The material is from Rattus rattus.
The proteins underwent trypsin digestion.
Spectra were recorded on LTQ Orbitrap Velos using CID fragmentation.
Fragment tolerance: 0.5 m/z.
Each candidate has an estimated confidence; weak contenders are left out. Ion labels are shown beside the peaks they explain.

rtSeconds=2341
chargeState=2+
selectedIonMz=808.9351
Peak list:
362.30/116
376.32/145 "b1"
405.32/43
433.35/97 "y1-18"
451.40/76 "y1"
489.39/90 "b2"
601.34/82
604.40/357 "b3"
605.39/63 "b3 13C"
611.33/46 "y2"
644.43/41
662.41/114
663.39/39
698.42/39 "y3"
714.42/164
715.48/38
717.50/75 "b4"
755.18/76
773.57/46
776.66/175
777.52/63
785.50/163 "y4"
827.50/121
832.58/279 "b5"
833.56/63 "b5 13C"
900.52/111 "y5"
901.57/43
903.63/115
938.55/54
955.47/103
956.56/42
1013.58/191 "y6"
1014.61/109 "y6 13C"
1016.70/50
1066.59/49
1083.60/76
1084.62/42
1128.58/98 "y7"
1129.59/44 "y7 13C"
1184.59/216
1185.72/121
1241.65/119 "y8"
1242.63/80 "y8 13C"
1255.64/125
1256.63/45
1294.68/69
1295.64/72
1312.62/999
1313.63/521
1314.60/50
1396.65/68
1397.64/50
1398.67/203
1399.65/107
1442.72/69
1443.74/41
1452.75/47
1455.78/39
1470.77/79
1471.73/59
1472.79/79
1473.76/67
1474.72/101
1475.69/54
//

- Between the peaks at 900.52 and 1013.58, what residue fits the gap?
  The distance between the peaks is 113.06, which fits the residue mass of leucine or isoleucine (L/I), 113.08.

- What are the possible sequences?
  1. (+304.21)-ALDLDSSC(+57.02)K(+304.21) (confidence 90%)

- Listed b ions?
  b1, b2, b3, b4 and b5.

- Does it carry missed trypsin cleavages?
  No, none.